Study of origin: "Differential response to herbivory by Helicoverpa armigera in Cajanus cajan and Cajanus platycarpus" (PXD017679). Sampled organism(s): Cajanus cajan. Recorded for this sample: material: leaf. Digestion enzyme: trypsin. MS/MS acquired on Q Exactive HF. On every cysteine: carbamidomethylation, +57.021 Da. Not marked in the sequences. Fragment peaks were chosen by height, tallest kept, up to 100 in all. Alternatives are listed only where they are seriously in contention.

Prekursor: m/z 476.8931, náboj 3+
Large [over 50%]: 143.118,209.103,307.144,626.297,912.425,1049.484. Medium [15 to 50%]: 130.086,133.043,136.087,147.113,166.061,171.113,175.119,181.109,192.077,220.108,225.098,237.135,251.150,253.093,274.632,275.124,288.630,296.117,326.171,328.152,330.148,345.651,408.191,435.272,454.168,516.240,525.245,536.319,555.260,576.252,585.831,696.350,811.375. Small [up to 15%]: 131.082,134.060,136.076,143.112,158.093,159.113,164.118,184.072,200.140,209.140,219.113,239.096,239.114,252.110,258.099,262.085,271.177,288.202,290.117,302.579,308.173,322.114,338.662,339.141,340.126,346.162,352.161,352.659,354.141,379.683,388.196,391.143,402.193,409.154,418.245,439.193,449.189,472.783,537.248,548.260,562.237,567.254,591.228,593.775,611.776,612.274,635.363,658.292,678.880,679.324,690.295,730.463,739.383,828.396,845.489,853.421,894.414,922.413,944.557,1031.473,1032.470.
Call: VHDSHNIAFTCK (prob. 99%)
Theoretical neutral mass: 1427.6616 Da | Mass error: -2.9 ppm | Matched intensity: 28% | Backbone bonds with an ion: 10 of 11 | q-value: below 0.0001 | Protein's organism: Cajanus cajan | Observed mass: 1427.657 Da
Peak annotations: 130.086 = y1-NH3; 133.043 = imm. C(cam); 147.113 = y1; 209.140 = a2; 237.135 = b2; 288.630 = b5++; 290.117 = y2-NH3; 307.144 = y2; 322.114 = internal HDS-H2O; 339.141 = internal SHN; 340.126 = internal HDS; 345.651 = b6++; 352.161 = b3; 391.143 = internal FTC-H2O; 402.193 = b7++; 408.191 = y3; 409.154 = internal FTC; 439.193 = b4; 454.168 = internal DSHN; 537.248 = y4-H2O; 548.260 = a5; 555.260 = y4; 576.252 = b5; 626.297 = y5; 690.295 = b6; 739.383 = y6; 853.421 = y7